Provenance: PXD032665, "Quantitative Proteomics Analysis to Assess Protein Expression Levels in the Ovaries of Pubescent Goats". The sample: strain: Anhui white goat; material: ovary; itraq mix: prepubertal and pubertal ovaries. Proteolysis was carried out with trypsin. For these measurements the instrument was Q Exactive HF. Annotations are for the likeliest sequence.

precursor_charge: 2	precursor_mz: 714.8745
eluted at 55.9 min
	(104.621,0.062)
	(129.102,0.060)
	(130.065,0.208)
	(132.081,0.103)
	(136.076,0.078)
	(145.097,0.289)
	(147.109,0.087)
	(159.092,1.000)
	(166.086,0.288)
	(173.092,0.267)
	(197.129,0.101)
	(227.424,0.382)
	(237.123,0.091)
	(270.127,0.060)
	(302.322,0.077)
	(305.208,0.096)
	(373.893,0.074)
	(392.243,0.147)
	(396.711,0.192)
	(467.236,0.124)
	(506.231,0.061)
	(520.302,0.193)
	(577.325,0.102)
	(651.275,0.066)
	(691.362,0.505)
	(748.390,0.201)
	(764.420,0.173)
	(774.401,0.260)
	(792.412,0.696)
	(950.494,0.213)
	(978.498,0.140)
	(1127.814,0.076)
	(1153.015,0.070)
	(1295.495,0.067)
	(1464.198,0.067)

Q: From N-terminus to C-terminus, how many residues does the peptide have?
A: It has 10 residues.

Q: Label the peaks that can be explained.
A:
y1 166.086
y2 237.123
b1 392.243
b2 520.302
b3 577.325
b4 691.362
b5 792.412
b6 978.498
b5-H2O 774.401
a5 764.420
a6 950.494
int(TA-CO) 145.097
int(TA) 173.092
immonium W 159.092

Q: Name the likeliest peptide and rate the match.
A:
* [iTRAQ8plex]-SQGNTWLTAF (very high)

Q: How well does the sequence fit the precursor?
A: Against the calculated m/z of 714.8749, the error is -0.5 ppm.

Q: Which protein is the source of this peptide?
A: Uncharacterized protein (LOC102175560, A0A452ETX9), residues 1054 to 1063.

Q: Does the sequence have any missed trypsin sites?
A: No missed sites.

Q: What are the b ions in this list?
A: b1, b2, b3, b4, b5 and b6.